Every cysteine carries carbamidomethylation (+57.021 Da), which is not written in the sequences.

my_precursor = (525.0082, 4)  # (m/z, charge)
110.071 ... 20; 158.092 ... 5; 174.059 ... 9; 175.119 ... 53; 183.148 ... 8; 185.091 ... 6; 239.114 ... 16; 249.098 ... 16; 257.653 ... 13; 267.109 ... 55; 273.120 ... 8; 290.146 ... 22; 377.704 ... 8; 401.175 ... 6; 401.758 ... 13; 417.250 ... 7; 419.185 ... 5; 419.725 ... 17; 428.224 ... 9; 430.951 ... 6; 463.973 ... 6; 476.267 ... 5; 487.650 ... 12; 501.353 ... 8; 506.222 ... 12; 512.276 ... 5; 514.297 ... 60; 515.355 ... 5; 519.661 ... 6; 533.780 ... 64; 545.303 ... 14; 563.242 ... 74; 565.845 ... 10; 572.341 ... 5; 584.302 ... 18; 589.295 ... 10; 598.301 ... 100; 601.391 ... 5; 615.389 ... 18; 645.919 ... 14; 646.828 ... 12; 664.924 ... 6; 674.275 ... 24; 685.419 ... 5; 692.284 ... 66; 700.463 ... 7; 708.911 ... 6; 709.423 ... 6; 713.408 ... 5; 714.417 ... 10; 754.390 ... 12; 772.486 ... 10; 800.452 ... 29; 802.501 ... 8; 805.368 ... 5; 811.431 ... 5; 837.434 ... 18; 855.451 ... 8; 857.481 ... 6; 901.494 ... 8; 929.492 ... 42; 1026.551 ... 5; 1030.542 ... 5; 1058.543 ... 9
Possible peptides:
- HESGASIK(me2)IDEPLEGSEDR, 80%
Measured neutral mass: 2096.004 Da
Ions assigned: 598.301 is b11++, 563.242 is y5, 692.284 is y6, 533.780 is b10++, 267.109 is b2, 175.119 is y1, 674.275 is y6-H2O, 290.146 is y2, 110.071 is immonium H, 419.725 is b8++, 239.114 is a2, 249.098 is b2-H2O, 646.828 is b12++, 506.222 is y4, 589.295 is b11-H2O++, 273.120 is y2-NH3, 401.175 is y3-H2O, 805.368 is y7, 476.267 is b9++, 419.185 is y3, 158.092 is y1-NH3

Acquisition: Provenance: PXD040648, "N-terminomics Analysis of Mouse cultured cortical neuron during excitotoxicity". Sample species: Mus musculus. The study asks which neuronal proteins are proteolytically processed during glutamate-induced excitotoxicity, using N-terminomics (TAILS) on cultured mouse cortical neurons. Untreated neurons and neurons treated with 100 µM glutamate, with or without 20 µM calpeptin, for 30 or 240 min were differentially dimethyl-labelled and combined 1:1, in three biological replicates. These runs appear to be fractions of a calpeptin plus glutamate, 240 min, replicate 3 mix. The peptides result from digestion with trypsin. Which instrument and fragmentation? LTQ Orbitrap and HCD.